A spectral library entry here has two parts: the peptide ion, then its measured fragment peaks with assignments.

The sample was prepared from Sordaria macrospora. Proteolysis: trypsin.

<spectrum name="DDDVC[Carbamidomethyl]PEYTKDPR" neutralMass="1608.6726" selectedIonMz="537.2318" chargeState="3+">
<peak_list>
  <Peak mz="1109.463" intensity="5"/>
  <Peak mz="1108.460" intensity="4"/>
  <Peak mz="1073.621" intensity="90"/>
  <Peak mz="1056.589" intensity="10"/>
  <Peak mz="1014.556" intensity="2"/>
  <Peak mz="1005.496" intensity="7" ion="y8"/>
  <Peak mz="999.470" intensity="2"/>
  <Peak mz="994.432" intensity="2"/>
  <Peak mz="973.347" intensity="1"/>
  <Peak mz="917.516" intensity="10"/>
  <Peak mz="899.503" intensity="2"/>
  <Peak mz="894.359" intensity="13"/>
  <Peak mz="878.339" intensity="3"/>
  <Peak mz="877.351" intensity="5"/>
  <Peak mz="876.365" intensity="4"/>
  <Peak mz="871.513" intensity="1"/>
  <Peak mz="860.273" intensity="1"/>
  <Peak mz="741.439" intensity="2"/>
  <Peak mz="734.337" intensity="12" ion="int. PEYTKD"/>
  <Peak mz="716.323" intensity="6"/>
  <Peak mz="680.322" intensity="1"/>
  <Peak mz="637.279" intensity="1"/>
  <Peak mz="619.286" intensity="2"/>
  <Peak mz="552.291" intensity="4"/>
  <Peak mz="551.291" intensity="2"/>
  <Peak mz="550.199" intensity="1" ion="int. C[Carbamidomethyl]PEY"/>
  <Peak mz="548.701" intensity="2"/>
  <Peak mz="528.305" intensity="1"/>
  <Peak mz="508.241" intensity="3" ion="int. YTKD"/>
  <Peak mz="507.789" intensity="2"/>
  <Peak mz="445.157" intensity="2" ion="b4"/>
  <Peak mz="404.223" intensity="2"/>
  <Peak mz="399.151" intensity="3"/>
  <Peak mz="390.166" intensity="2" ion="int. PEY"/>
  <Peak mz="387.133" intensity="4" ion="int. C[Carbamidomethyl]PE"/>
  <Peak mz="381.141" intensity="2"/>
  <Peak mz="375.131" intensity="1" ion="int. DVC[Carbamidomethyl]"/>
  <Peak mz="369.176" intensity="1"/>
  <Peak mz="346.088" intensity="22" ion="b3"/>
  <Peak mz="328.076" intensity="2" ion="b3-H2O"/>
  <Peak mz="274.102" intensity="2"/>
  <Peak mz="272.171" intensity="100" ion="y2"/>
  <Peak mz="255.145" intensity="2" ion="y2-NH3"/>
  <Peak mz="254.161" intensity="2" ion="y2-H2O"/>
  <Peak mz="237.134" intensity="4"/>
  <Peak mz="231.061" intensity="16" ion="b2"/>
  <Peak mz="227.102" intensity="3"/>
  <Peak mz="203.066" intensity="12" ion="a2"/>
  <Peak mz="199.108" intensity="2"/>
  <Peak mz="187.107" intensity="4"/>
  <Peak mz="185.055" intensity="18"/>
  <Peak mz="175.119" intensity="18" ion="y1"/>
  <Peak mz="165.101" intensity="2"/>
  <Peak mz="159.076" intensity="2"/>
  <Peak mz="158.092" intensity="3" ion="y1-NH3"/>
  <Peak mz="157.108" intensity="3" ion="y1-H2O"/>
  <Peak mz="141.066" intensity="1"/>
  <Peak mz="136.075" intensity="1" ion="immonium Y"/>
  <Peak mz="133.043" intensity="9" ion="immonium C(cam)"/>
  <Peak mz="129.102" intensity="16"/>
  <Peak mz="120.081" intensity="16"/>
  <Peak mz="117.102" intensity="1"/>
  <Peak mz="115.087" intensity="2"/>
  <Peak mz="112.087" intensity="2" ion="immonium R-NH3"/>
</peak_list>
</spectrum>
Match probability: 99%

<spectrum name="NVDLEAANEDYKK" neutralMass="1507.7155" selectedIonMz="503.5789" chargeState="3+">
<peak_list>
  <Peak mz="1077.470" intensity="2"/>
  <Peak mz="1068.486" intensity="5"/>
  <Peak mz="1067.501" intensity="31" ion="y9"/>
  <Peak mz="1050.474" intensity="2" ion="y9-NH3"/>
  <Peak mz="1049.488" intensity="10" ion="y9-H2O"/>
  <Peak mz="938.457" intensity="62" ion="y8"/>
  <Peak mz="921.422" intensity="6" ion="y8-NH3"/>
  <Peak mz="867.420" intensity="42" ion="y7"/>
  <Peak mz="796.383" intensity="34" ion="y6"/>
  <Peak mz="779.355" intensity="9" ion="y6-NH3"/>
  <Peak mz="702.839" intensity="2"/>
  <Peak mz="682.341" intensity="14" ion="y5"/>
  <Peak mz="664.328" intensity="4" ion="y5-H2O"/>
  <Peak mz="648.799" intensity="2"/>
  <Peak mz="648.308" intensity="12" ion="y11++"/>
  <Peak mz="627.357" intensity="2"/>
  <Peak mz="608.261" intensity="6"/>
  <Peak mz="593.218" intensity="2"/>
  <Peak mz="590.793" intensity="5" ion="y10++"/>
  <Peak mz="571.271" intensity="2" ion="b5"/>
  <Peak mz="553.298" intensity="13" ion="y4"/>
  <Peak mz="538.249" intensity="2"/>
  <Peak mz="537.219" intensity="5"/>
  <Peak mz="534.251" intensity="8" ion="y9++"/>
  <Peak mz="525.247" intensity="14" ion="y9-H2O++"/>
  <Peak mz="501.193" intensity="3"/>
  <Peak mz="500.231" intensity="3"/>
  <Peak mz="469.734" intensity="14" ion="y8++"/>
  <Peak mz="467.212" intensity="4"/>
  <Peak mz="438.270" intensity="14" ion="y3"/>
  <Peak mz="434.214" intensity="5" ion="y7++"/>
  <Peak mz="429.198" intensity="6" ion="int. DLEA"/>
  <Peak mz="359.121" intensity="5" ion="int. NED"/>
  <Peak mz="358.161" intensity="15" ion="int. DLE"/>
  <Peak mz="340.148" intensity="3" ion="int. DLE-H2O"/>
  <Peak mz="338.171" intensity="10"/>
  <Peak mz="329.144" intensity="5" ion="b3"/>
  <Peak mz="310.176" intensity="5"/>
  <Peak mz="301.804" intensity="3"/>
  <Peak mz="295.092" intensity="6"/>
  <Peak mz="292.165" intensity="8" ion="int. YK"/>
  <Peak mz="285.155" intensity="3"/>
  <Peak mz="275.208" intensity="8" ion="y2"/>
  <Peak mz="270.108" intensity="3"/>
  <Peak mz="244.093" intensity="4" ion="int. NE"/>
  <Peak mz="243.133" intensity="7" ion="int. LE"/>
  <Peak mz="229.118" intensity="32" ion="int. DL"/>
  <Peak mz="215.139" intensity="8" ion="int. LE-CO"/>
  <Peak mz="215.102" intensity="2" ion="int. VD"/>
  <Peak mz="214.119" intensity="18" ion="b2"/>
  <Peak mz="201.123" intensity="71" ion="int. DL-CO"/>
  <Peak mz="201.087" intensity="3" ion="int. EA"/>
  <Peak mz="187.108" intensity="4" ion="int. VD-CO"/>
  <Peak mz="186.124" intensity="100" ion="a2"/>
  <Peak mz="186.087" intensity="3" ion="int. AN"/>
  <Peak mz="183.113" intensity="4"/>
  <Peak mz="169.097" intensity="23"/>
  <Peak mz="147.113" intensity="9" ion="y1"/>
  <Peak mz="141.102" intensity="20"/>
  <Peak mz="136.076" intensity="4" ion="immonium Y"/>
  <Peak mz="130.087" intensity="5" ion="y1-NH3"/>
  <Peak mz="129.102" intensity="19" ion="y1-H2O"/>
  <Peak mz="127.086" intensity="14"/>
  <Peak mz="115.087" intensity="2"/>
</peak_list>
</spectrum>
Match probability: 99%

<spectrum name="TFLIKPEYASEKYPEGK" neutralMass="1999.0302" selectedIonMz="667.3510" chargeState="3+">
<peak_list>
  <Peak mz="1525.746" intensity="3" ion="y13"/>
  <Peak mz="1397.655" intensity="82" ion="y12"/>
  <Peak mz="1323.659" intensity="5"/>
  <Peak mz="1300.594" intensity="7" ion="y11"/>
  <Peak mz="1194.528" intensity="6"/>
  <Peak mz="1171.571" intensity="9" ion="y10"/>
  <Peak mz="1088.471" intensity="7"/>
  <Peak mz="1073.553" intensity="40"/>
  <Peak mz="1072.539" intensity="14"/>
  <Peak mz="1071.515" intensity="4"/>
  <Peak mz="1008.494" intensity="12" ion="y9"/>
  <Peak mz="987.422" intensity="4"/>
  <Peak mz="968.432" intensity="15"/>
  <Peak mz="951.421" intensity="4"/>
  <Peak mz="950.443" intensity="7"/>
  <Peak mz="937.461" intensity="22" ion="y8"/>
  <Peak mz="910.487" intensity="32"/>
  <Peak mz="876.962" intensity="15"/>
  <Peak mz="876.463" intensity="6" ion="y15++"/>
  <Peak mz="850.433" intensity="6" ion="y7"/>
  <Peak mz="829.478" intensity="4" ion="b7"/>
  <Peak mz="820.423" intensity="9"/>
  <Peak mz="805.367" intensity="8"/>
  <Peak mz="763.881" intensity="26"/>
  <Peak mz="763.380" intensity="11" ion="y13++"/>
  <Peak mz="754.879" intensity="6" ion="y13-NH3++"/>
  <Peak mz="747.424" intensity="22"/>
  <Peak mz="744.411" intensity="4"/>
  <Peak mz="721.393" intensity="9" ion="y6"/>
  <Peak mz="699.834" intensity="14"/>
  <Peak mz="658.815" intensity="3"/>
  <Peak mz="635.815" intensity="4"/>
  <Peak mz="634.339" intensity="24"/>
  <Peak mz="634.001" intensity="6"/>
  <Peak mz="593.293" intensity="19" ion="y5"/>
  <Peak mz="589.298" intensity="5"/>
  <Peak mz="584.979" intensity="4"/>
  <Peak mz="536.771" intensity="8"/>
  <Peak mz="533.294" intensity="9"/>
  <Peak mz="518.260" intensity="4" ion="int. KPEY"/>
  <Peak mz="475.293" intensity="4" ion="b4"/>
  <Peak mz="430.229" intensity="38" ion="y4"/>
  <Peak mz="425.148" intensity="9"/>
  <Peak mz="412.220" intensity="4" ion="y4-H2O"/>
  <Peak mz="390.166" intensity="8" ion="int. PEY"/>
  <Peak mz="362.207" intensity="28" ion="b3"/>
  <Peak mz="351.206" intensity="4"/>
  <Peak mz="347.229" intensity="5"/>
  <Peak mz="263.070" intensity="4"/>
  <Peak mz="262.085" intensity="24"/>
  <Peak mz="249.123" intensity="55" ion="b2"/>
  <Peak mz="245.058" intensity="4"/>
  <Peak mz="242.186" intensity="6" ion="int. IK"/>
  <Peak mz="227.102" intensity="12" ion="int. PE"/>
  <Peak mz="221.128" intensity="100" ion="a2"/>
  <Peak mz="219.149" intensity="5"/>
  <Peak mz="204.134" intensity="26" ion="y2"/>
  <Peak mz="199.180" intensity="8"/>
  <Peak mz="199.108" intensity="5" ion="int. PE-CO"/>
  <Peak mz="198.087" intensity="5"/>
  <Peak mz="196.363" intensity="3"/>
  <Peak mz="181.061" intensity="18"/>
  <Peak mz="170.092" intensity="6"/>
  <Peak mz="147.112" intensity="7" ion="y1"/>
</peak_list>
</spectrum>
Match probability: 99%